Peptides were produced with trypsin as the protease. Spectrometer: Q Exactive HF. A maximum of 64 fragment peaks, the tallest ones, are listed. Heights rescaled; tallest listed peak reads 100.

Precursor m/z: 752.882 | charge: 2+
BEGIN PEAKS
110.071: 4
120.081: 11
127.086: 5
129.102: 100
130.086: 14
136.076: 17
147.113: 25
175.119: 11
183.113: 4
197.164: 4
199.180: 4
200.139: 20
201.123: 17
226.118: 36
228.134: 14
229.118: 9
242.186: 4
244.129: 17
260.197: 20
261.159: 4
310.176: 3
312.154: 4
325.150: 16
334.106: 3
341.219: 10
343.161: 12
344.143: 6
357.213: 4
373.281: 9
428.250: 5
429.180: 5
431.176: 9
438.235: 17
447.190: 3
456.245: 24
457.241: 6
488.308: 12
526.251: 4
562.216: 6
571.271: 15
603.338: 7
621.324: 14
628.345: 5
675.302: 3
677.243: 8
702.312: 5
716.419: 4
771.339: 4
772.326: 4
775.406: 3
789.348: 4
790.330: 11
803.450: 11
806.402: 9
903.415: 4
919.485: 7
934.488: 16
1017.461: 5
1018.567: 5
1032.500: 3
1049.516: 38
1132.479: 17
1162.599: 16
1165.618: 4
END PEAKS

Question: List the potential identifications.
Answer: (+42.01)-GDKIDMSLDDIIK
Probability correct: 0.99

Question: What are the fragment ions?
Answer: y1-H2O+ at 129.102; y1-NH3+ at 130.086; y1+ at 147.113; int. SL-H2O at 183.113; int. SL at 201.123; int. ID at 229.118; y2-H2O+ at 242.186; int. DK at 244.129; y2+ at 260.197; b3-H2O+ at 325.150; int. DMS at 334.106; b3+ at 343.161; int. LDD at 344.143; int. DKI at 357.213; y3+ at 373.281; a4+ at 428.250; int. SLDD at 431.176; b4-H2O+ at 438.235; int. IDMS at 447.190; b4+ at 456.245; y4+ at 488.308; b5+ at 571.271; y5+ at 603.338; b6+ at 702.312; y6+ at 716.419; b7-H2O+ at 771.339; b7+ at 789.348; y7+ at 803.450; y8+ at 934.488; b9+ at 1017.461; y9-NH3+ at 1032.500; y9+ at 1049.516; b10+ at 1132.479; y10+ at 1162.599

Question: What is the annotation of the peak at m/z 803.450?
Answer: The ion at m/z 803.450 is y7+, corresponding to the last 7 residues (SLDDIIK), charge 1+.